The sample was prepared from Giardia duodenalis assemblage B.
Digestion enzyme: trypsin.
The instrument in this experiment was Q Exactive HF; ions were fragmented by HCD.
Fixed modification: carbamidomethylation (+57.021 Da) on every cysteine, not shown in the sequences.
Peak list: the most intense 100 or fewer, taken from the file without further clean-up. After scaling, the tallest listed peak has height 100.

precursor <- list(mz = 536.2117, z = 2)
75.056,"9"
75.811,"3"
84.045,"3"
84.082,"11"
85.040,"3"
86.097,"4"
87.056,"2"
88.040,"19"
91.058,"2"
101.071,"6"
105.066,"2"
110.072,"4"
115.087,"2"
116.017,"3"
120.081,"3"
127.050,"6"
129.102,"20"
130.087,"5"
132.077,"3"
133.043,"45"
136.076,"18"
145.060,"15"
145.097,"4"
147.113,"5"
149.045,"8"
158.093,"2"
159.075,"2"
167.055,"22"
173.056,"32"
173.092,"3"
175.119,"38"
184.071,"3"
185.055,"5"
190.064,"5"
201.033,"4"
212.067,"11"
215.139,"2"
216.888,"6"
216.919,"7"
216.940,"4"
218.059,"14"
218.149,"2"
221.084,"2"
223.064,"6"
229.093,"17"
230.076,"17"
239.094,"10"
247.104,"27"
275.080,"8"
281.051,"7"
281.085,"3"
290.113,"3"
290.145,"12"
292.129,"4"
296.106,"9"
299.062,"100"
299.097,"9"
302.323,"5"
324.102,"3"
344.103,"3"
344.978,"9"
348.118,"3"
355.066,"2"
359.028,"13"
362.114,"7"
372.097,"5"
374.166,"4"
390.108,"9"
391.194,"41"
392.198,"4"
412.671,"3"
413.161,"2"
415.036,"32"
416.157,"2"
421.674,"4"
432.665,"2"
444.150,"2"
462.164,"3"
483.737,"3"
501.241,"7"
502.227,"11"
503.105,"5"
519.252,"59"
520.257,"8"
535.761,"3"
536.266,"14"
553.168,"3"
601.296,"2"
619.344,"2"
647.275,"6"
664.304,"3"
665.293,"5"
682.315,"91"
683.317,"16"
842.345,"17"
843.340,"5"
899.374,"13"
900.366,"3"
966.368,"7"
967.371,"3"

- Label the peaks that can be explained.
  y1 = 175.119 | y2 = 290.145 | y3 = 391.194 | y4 = 519.252 | y5 = 682.315 | y6 = 842.345 | y6++ = 421.674 | y7 = 899.374 | b2 = 173.056 | b3 = 230.076 | b4 = 390.108 | b5 = 553.168 | y1-NH3 = 158.093 | y3-NH3 = 374.166 | y4-H2O = 501.241 | y4-NH3 = 502.227 | y5-H2O = 664.304 | y5-NH3 = 665.293 | y6-H2O++ = 412.671 | y6-NH3++ = 413.161 | b3-H2O = 212.067 | b4-H2O = 372.097 | a1 = 88.040 | a2 = 145.060 | a4 = 362.114 | internal-GC-CO = 190.064 | internal-GC = 218.059 | internal-GGC = 275.080 | internal-YQ = 292.129 | internal-CY-CO = 296.106 | internal-CY = 324.102 | Q-NH3 immonium = 84.045 | Q immonium = 101.071 | C(cam) immonium = 133.043 | Y immonium = 136.076 | y3 isotope = 392.198 | y4 isotope = 520.257 | y5 isotope = 683.317

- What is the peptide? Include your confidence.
  DGGCYQTDR
Est. probability: 0.99

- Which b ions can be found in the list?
  b2, b3, b4 and b5.

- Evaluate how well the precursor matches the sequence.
  Computed m/z 536.2116, giving +0.1 ppm error.

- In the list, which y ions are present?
  y1, y2, y3, y4, y5, y6 and y7.